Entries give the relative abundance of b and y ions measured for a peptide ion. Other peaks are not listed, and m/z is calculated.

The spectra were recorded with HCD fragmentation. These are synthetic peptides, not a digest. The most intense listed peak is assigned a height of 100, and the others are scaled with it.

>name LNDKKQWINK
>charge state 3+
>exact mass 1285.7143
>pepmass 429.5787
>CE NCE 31
m/z (Th),INTENSITY (%),assignment
587.322,100.0,y9^2+
261.156,54.0,y2
530.301,41.0,y8^2+
472.787,37.0,y7^2+
147.113,22.0,y1
560.319,20.0,y4
816.473,17.0,y6
374.240,16.0,y3
228.134,13.0,b2
688.378,12.0,y5
570.812,8.0,b9^2+
913.489,7.0,b7
408.740,5.0,y6^2+
457.248,5.0,b7^2+
343.161,4.0,b3
513.790,3.0,b8^2+
599.351,3.0,b5
944.568,3.0,y7
364.208,2.0,b6^2+
471.256,2.0,b4
727.410,1.0,b6

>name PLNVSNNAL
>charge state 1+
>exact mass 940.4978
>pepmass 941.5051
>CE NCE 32
m/z (Th),INTENSITY (%),assignment
325.187,100.0,b3
424.255,32.0,b4
211.144,19.0,b2
511.287,12.0,b5
810.410,12.0,b8
739.373,10.0,b7
625.330,8.0,b6
518.257,2.0,y5

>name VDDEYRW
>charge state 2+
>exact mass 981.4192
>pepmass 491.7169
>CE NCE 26
m/z (Th),INTENSITY (%),assignment
883.358,100.0,y6
768.331,94.0,y5
215.103,34.0,b2
524.262,24.0,y3
653.304,18.0,y4
205.097,10.0,y1
330.130,9.0,b3
361.198,9.0,y2
778.337,5.0,b6
459.172,2.0,b4

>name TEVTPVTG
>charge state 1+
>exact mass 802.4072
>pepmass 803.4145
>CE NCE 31
m/z (Th),INTENSITY (%),assignment
373.208,100.0,y4
231.098,45.0,b2
330.166,26.0,b3
431.214,24.0,b4
474.256,18.0,y5
177.087,11.0,y2
528.266,8.0,b5
627.335,7.0,b6
276.155,3.0,y3

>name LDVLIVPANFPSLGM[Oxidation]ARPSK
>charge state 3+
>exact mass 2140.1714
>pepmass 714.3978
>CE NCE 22
m/z (Th),INTENSITY (%),assignment
744.885,100.0,y14^2+
794.419,75.0,y15^2+
850.961,70.0,y16^2+
907.503,34.0,y17^2+
328.187,25.0,b3
441.271,21.0,b4
554.355,16.0,b5
653.423,9.0,b6
957.037,8.0,y18^2+
229.118,6.0,b2
1014.551,3.0,y19^2+
1059.562,2.0,y10